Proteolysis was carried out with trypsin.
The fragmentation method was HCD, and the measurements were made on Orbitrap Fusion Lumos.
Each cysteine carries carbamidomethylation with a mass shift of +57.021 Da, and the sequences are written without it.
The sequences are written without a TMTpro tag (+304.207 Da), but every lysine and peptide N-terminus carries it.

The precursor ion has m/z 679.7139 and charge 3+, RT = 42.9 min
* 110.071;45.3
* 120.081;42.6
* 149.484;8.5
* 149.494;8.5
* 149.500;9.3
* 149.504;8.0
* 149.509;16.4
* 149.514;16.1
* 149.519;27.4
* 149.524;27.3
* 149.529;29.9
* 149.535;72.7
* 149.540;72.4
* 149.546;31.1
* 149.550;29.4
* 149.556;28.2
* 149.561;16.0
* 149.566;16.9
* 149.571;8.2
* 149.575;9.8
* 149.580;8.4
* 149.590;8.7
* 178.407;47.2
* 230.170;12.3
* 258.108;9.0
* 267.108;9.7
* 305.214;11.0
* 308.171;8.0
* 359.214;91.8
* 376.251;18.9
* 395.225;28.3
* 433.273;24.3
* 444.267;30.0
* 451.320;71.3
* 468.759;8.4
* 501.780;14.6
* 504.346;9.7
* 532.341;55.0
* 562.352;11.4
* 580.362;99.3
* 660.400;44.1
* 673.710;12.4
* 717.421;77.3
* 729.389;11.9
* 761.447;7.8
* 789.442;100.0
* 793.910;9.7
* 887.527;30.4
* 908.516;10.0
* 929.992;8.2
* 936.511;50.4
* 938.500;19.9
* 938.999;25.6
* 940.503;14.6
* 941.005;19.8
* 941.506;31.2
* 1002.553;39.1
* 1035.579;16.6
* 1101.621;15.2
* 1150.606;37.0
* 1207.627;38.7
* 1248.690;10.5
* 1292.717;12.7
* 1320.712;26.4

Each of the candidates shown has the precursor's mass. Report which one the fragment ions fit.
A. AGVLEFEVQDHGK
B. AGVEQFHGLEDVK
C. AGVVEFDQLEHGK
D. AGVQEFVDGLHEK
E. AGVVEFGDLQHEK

D.

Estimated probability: 0.99
Ion assignments: 110.071 -> imm. H | 120.081 -> imm. F | 258.108 -> int(QE) | 267.108 -> int(HE) | 305.214 -> intact tag | 308.171 -> int(GLH) | 359.214 -> y3(2+) | 376.251 -> b1 | 433.273 -> b2 | 444.267 -> y5(2+) | 451.320 -> y1 | 501.780 -> y6(2+) | 504.346 -> a3 | 532.341 -> b3 | 562.352 -> y2-H2O | 580.362 -> y2 | 660.400 -> b4 | 673.710 -> parent-H2O(3+) | 717.421 -> y3 | 729.389 -> b11(2+) | 761.447 -> a5 | 789.442 -> b5 | 793.910 -> b12(2+) | 887.527 -> y5 | 908.516 -> a6 | 936.511 -> b6 | 1002.553 -> y6 | 1035.579 -> b7 | 1101.621 -> y7 | 1150.606 -> b8 | 1207.627 -> b9 | 1248.690 -> y8 | 1292.717 -> a10 | 1320.712 -> b10